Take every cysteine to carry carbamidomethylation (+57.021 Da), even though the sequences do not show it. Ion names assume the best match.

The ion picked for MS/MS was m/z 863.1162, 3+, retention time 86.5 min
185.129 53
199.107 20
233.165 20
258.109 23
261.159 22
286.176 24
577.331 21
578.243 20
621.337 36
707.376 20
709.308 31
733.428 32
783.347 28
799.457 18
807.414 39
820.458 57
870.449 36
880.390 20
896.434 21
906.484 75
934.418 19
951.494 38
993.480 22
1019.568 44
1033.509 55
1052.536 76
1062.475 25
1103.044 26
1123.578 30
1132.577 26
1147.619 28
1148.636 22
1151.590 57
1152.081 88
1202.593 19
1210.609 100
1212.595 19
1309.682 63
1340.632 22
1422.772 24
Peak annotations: 185.129 -> b2, 199.107 -> internal-TP, 286.176 -> b3, 577.331 -> y5, 733.428 -> y7, 820.458 -> y8, 896.434 -> b9-H2O, 951.494 -> y9, 1052.536 -> y10, 1103.044 -> y21²⁺, 1123.578 -> y11, 1151.590 -> y22²⁺, 1210.609 -> y12, 1309.682 -> y13, 1422.772 -> y14
Best candidate: LATPTYGD[-18.0106]LNHLVSATMSGVTTSLR (prob. 45%) / LATPT[-18.0106]YGDLNHLVSATMSGVTTSLR (prob. 40%)
Protein's organism: Homo sapiens

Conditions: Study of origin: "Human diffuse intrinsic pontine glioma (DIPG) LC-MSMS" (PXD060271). The sample is from Homo sapiens. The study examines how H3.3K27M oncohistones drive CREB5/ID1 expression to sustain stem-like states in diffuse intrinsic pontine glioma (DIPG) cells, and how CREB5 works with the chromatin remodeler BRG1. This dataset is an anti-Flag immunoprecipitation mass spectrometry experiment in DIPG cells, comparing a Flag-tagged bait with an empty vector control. Enzyme used for proteolysis: trypsin. The fragmentation method was HCD, and the measurements were made on Q Exactive HF.